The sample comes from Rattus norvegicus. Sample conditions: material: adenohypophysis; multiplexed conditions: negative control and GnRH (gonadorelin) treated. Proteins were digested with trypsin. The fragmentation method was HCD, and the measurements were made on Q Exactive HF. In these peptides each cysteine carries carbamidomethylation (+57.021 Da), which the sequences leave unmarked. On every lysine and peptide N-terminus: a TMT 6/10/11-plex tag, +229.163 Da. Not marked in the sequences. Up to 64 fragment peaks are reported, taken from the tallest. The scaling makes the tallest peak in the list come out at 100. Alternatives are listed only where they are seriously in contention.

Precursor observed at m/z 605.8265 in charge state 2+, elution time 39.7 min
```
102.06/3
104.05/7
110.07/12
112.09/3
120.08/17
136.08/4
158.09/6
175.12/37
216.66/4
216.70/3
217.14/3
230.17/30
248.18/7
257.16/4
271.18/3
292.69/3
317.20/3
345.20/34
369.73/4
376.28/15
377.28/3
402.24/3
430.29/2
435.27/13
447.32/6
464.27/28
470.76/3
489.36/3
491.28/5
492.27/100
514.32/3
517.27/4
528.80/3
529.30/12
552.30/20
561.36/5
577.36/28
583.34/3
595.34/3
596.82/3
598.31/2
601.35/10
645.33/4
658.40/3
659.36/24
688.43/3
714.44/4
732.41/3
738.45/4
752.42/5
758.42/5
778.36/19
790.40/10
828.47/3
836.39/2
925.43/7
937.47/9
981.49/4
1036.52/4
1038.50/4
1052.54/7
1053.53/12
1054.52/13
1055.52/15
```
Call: SLNDMFVR
Match confidence: high, 99%
Calculated mass: 1209.6379 Da; Mass error: +0.5 ppm; Cleavages seen: 6 of 7; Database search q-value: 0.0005; Stretches of unproven order: N3-D4
Identified fragments: 104.05 [Imm-M] | 112.09 [Imm-R-NH3] | 120.08 [Imm-F] | 158.09 [y1-NH3] | 175.12 [y1] | 230.17 [tag ion] | 257.16 [y2-NH3] | 317.20 [b1] | 430.29 [b2] | 552.30 [y4] | 596.82 [parent-H2O^2+] | 659.36 [b4] | 790.40 [b5] | 937.47 [b6]
Another precursor seems to contribute: NLGSINTELQDVQR [z=3] - 514.32 [b3] | 517.27 [y4] | 601.35 [b4] | 645.33 [y5] | 714.44 [b5] | 758.42 [y6]